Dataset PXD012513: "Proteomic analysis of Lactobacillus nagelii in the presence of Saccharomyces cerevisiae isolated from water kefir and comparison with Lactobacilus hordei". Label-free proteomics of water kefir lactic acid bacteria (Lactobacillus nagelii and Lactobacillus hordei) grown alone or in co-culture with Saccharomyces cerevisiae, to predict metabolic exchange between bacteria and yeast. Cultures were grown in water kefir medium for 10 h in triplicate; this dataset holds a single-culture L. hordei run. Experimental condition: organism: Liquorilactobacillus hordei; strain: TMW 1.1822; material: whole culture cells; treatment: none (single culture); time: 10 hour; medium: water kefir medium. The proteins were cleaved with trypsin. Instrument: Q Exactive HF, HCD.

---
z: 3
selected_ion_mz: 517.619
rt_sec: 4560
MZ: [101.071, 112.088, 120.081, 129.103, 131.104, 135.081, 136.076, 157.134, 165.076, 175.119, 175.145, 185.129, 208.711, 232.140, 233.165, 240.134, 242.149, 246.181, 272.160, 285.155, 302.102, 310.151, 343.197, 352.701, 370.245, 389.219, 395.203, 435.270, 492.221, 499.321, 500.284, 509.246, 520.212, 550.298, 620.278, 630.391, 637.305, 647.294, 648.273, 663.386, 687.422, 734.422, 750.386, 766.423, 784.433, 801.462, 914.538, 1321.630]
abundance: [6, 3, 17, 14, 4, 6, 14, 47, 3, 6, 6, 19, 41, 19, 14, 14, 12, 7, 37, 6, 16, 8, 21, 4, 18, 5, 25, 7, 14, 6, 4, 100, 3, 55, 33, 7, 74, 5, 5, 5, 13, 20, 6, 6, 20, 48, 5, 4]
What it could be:
* KLQFLGNIQNYGR | 99%
Mods: none; Backbone bonds with an ion: 9 of 12; Protein match: NADPH-dependent 7-cyano-7-deazaguanine reductase (queF, A0A3S6QVR3); Protein positions: 160-172; Organism: Liquorilactobacillus hordei; Order not fixed by the main ion series: K1-Q3, F4-L5
Fragment assignments: {"509.246": "y4", "637.305": "y5", "801.462": "b7", "620.278": "y5-NH3", "395.203": "y3", "784.433": "b7-NH3", "232.140": "y2", "370.245": "b3", "120.081": "Imm-F", "136.076": "Imm-Y", "492.221": "y4-NH3", "687.422": "b6", "242.149": "LQ internal", "630.391": "b5", "750.386": "y6", "285.155": "LGN internal", "101.071": "Imm-Q", "175.119": "y1", "389.219": "LQF internal", "914.538": "b8", "500.284": "b4-NH3", "112.088": "Imm-R-NH3"}